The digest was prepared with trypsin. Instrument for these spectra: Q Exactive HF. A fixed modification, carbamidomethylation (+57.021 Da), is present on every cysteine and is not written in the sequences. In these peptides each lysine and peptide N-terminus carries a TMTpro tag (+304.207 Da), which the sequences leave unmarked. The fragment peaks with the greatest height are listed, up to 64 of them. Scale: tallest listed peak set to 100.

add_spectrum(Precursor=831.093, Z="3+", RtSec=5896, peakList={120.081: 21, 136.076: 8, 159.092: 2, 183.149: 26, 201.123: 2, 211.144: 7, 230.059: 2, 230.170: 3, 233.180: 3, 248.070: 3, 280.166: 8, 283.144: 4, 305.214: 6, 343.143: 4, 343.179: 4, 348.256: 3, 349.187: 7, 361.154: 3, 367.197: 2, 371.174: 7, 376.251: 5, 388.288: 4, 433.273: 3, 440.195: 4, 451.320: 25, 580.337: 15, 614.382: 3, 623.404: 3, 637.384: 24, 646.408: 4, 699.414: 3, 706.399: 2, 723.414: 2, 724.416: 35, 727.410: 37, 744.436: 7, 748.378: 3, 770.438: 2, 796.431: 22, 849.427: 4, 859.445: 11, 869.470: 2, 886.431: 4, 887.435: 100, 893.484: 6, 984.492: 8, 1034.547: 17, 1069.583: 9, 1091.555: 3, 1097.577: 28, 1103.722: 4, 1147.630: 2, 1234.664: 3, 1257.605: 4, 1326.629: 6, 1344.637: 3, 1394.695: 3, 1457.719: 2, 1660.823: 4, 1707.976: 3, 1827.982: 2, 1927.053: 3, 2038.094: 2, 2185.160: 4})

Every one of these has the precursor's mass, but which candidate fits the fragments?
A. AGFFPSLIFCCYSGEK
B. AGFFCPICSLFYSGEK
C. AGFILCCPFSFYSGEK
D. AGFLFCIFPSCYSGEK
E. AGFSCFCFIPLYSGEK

B (AGFFCPICSLFYSGEK). The b and y ions that match come to 7 for A, 17 for B, 8 for C, 6 for D and 6 for E.

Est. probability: 0.99
Fragment annotation:
- 887.435: b(5)
- 727.410: b(4)
- 724.416: y(4)
- 1097.577: b(7)
- 183.149: int. PI-CO
- 451.320: y(1)
- 637.384: y(3)
- 120.081: imm. F
- 1034.547: y(6)
- 580.337: b(3)
- 859.445: a(5)
- 1069.583: a(7)
- 984.492: b(6)
- 136.076: imm. Y
- 371.174: int. CPI
- 211.144: int. PI
- 1326.629: b(9)-H2O
- 305.214: intact tag
- 376.251: b(1)
- 343.143: int. ICS-H2O
- 1257.605: b(8)
- 348.256: a(1)
- 1234.664: y(8)
- 1344.637: b(9)
- 433.273: b(2)
- 699.414: a(4)
- 361.154: int. ICS
- 1394.695: y(9)
- 248.070: int. CS
- 1147.630: y(7)
- 706.399: y(4)-H2O
- 230.059: int. CS-H2O
- 201.123: int. SL
- 869.470: y(5)-H2O
- 1457.719: b(10)